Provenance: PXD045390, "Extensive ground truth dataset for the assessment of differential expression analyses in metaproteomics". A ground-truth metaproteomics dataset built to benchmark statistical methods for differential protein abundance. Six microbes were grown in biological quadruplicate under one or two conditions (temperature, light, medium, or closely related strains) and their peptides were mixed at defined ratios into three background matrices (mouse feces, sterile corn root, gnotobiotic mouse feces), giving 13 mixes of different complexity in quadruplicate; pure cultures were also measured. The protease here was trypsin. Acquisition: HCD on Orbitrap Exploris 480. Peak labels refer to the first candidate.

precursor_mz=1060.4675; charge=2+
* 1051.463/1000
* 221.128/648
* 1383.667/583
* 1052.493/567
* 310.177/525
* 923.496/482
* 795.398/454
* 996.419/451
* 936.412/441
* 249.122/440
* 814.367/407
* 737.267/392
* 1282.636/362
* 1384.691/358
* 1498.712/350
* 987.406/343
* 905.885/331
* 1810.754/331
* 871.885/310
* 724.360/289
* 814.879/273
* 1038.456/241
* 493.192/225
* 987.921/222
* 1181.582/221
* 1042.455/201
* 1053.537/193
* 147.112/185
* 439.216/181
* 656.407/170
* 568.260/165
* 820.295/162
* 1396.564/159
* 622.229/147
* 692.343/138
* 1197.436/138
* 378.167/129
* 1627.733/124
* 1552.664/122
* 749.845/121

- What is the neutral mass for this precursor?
  2118.920 Da, found by subtracting 1.00728 from the m/z and multiplying the difference by 2.

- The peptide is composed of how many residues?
  Length: 17 residues.

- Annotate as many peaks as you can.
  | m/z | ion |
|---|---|
| 147.11 | y1 |
| 221.13 | a2 |
| 249.12 | b2 |
| 310.18 | y2 |
| 378.17 | b3 |
| 439.22 | y3 |
| 493.19 | b4 |
| 568.26 | y4 |
| 622.23 | b5 |
| 692.34 | y11++ |
| 724.36 | y5 |
| 737.27 | b6 |
| 749.85 | y12++ |
| 795.40 | y6 |
| 814.37 | y13++ |
| 820.30 | b7-H2O |
| 871.89 | y14++ |
| 905.89 | b15++ |
| 923.50 | y7 |
| 936.41 | y15++ |
| 987.41 | b16++ |
| 1051.46 | parent-H2O++ |
| 1181.58 | y9 |
| 1197.44 | b10 |
| 1282.64 | y10 |
| 1383.67 | y11 |
| 1396.56 | b12 |
| 1498.71 | y12 |
| 1552.66 | b13 |
| 1627.73 | y13 |
| 1810.75 | b15 |

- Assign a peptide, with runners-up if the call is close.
  TFEDEDTTEEKAREEYK
Conf.: 0.99